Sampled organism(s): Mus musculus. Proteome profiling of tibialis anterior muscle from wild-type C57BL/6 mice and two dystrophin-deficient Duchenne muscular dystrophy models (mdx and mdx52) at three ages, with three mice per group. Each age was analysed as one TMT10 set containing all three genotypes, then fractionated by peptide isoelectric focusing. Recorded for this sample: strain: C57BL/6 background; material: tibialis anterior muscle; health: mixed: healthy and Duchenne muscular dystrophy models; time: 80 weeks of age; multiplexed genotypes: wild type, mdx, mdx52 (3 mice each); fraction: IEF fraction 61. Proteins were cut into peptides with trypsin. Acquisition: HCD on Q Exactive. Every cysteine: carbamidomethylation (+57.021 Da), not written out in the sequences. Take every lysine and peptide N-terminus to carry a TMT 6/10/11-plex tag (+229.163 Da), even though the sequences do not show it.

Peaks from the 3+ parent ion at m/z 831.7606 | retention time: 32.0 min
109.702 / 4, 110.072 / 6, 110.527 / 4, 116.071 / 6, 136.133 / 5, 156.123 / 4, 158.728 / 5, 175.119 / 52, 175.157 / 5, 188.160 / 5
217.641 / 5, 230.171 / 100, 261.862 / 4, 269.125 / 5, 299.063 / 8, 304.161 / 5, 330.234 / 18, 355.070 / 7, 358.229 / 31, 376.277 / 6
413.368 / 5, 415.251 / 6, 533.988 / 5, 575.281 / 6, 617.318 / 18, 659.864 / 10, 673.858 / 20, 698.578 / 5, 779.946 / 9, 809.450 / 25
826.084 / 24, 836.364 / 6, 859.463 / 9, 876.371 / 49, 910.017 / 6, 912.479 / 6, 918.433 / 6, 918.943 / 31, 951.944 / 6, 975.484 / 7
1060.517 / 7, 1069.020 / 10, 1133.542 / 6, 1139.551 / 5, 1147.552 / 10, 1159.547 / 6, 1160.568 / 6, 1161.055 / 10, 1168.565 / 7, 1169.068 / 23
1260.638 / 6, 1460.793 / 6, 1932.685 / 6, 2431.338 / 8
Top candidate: QGCGEDKICQSNLQLER, 99%
Modifications: only the fixed ones | Molecular formula: C96[13C]8H175N29[15N]2O35S2 | Precursor error: +3.3 ppm | Cleavages seen: 10 of 16 | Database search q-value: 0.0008 | Source protein: Integrin alpha-7 (Itga7, A0A8V5L190) | Residues: 679-695 | Precursor neutral mass: 2492.260 Da
Interpreted peaks: y1 +R (175.119); y2 +E (304.161); y7 (859.463); y9 +CQ (1147.552); y10 +I (1260.638); y11^2 +K (809.450); b1 +Q (358.229); b2 +G (415.251); b3 +C (575.281); b6 +GED (876.371); b7^2 +K (617.318); b8^2 +I (673.858); b12^2 (918.433); a1 (330.234); prec-NH3^3 (826.084); whole tag (230.171)